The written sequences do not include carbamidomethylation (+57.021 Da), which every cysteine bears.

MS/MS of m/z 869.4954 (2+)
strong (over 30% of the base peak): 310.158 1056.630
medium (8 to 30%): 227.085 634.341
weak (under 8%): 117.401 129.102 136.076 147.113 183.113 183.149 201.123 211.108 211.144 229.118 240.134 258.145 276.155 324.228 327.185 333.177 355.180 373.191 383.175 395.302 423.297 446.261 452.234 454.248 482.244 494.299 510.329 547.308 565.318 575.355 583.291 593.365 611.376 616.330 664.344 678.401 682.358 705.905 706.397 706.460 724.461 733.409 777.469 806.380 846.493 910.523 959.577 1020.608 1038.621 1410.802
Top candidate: EVVK[+226.0776]PLLVSTLGEK
Estimated probability: 0.90
Other possibilities: none found
Mods: biotinylation on K4
Calculated mass: 1736.9746 Da
Share of listed intensity explained: 52%
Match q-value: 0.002
From protein: Methyl-CpG-binding protein 2 (Mecp2, Q9Z2D6)
Species: Mus musculus
Peaks accounted for: y(1)-H2O+ at 129.102; y(1)+ at 147.113; int PL-CO at 183.149; a(2)+ at 201.123; b(2)-H2O+ at 211.108; int PL at 211.144; b(2)+ at 229.118; y(2)-H2O+ at 258.145; y(2)+ at 276.155; int PLL at 324.228; y(3)+ at 333.177; int PLLV at 423.297; y(4)+ at 446.261; int K[+226.0776]P at 452.234; int VK[+226.0776] at 454.248; int PLLVS at 510.329; y(5)+ at 547.308; int K[+226.0776]PL at 565.318; int PLLVST at 611.376; y(6)-H2O+ at 616.330; y(6)+ at 634.341; b(4)-H2O+ at 664.344; int K[+226.0776]PLL at 678.401; b(4)+ at 682.358; y(11)++ at 705.905; y(7)+ at 733.409; y(8)+ at 846.493; y(9)+ at 959.577; y(10)-H2O+ at 1038.621; y(10)+ at 1056.630; y(11)+ at 1410.802

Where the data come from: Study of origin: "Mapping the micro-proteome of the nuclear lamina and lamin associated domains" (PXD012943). Material from Mus musculus was analysed. Protein cleavage by trypsin. Fragmentation was carried out by HCD, with LTQ Orbitrap as the instrument.